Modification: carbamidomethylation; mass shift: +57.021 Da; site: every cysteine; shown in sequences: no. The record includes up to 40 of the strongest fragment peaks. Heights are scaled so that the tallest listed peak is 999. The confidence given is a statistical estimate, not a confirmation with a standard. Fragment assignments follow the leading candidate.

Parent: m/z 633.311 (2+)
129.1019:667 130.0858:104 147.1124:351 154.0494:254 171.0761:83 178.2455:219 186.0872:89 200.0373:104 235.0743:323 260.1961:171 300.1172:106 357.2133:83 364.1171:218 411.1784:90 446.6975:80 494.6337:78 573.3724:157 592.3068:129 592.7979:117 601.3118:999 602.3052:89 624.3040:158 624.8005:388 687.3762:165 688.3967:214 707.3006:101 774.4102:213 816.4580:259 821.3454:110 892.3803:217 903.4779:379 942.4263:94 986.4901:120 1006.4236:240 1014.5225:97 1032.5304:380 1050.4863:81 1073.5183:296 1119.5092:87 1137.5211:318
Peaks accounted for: 147.1124 y1, 260.1961 y2, 687.3762 y7, 774.4102 y8, 1050.4863 y10, 1137.5211 y11, 707.3006 b7, 821.3454 b8, 411.1784 b8++, 892.3803 b9, 446.6975 b9++, 1006.4236 b10, 1119.5092 b11, 129.1019 y1-H2O, 130.0858 y1-NH3, 357.2133 y3-NH3, 986.4901 y10-CH4SO, 1073.5183 y11-CH4SO, 942.4263 b10-CH4SO, 601.3118 precursor-CH4SO++, 624.3040 precursor-H2O++, 624.8005 precursor-NH3++, 364.1171 SM(+15.99)E internal
Candidate: KSM(+15.99)ESGANANLK
Posterior probability: 99%
Mods: oxidation on M3
Elemental formula: C50H88N16O20S
Explained intensity: 63%
Bonds covered: 9 of 11
Species: Prevotella intermedia
Order taken from the database: M3-E4, G6-A7

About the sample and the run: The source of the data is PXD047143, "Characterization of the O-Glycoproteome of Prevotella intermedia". Taxonomy: Prevotella intermedia ATCC 25611 = DSM 20706. Sample details: strain: ATCC 25611. Cleavage enzyme: trypsin. Instrument | Orbitrap Fusion Lumos.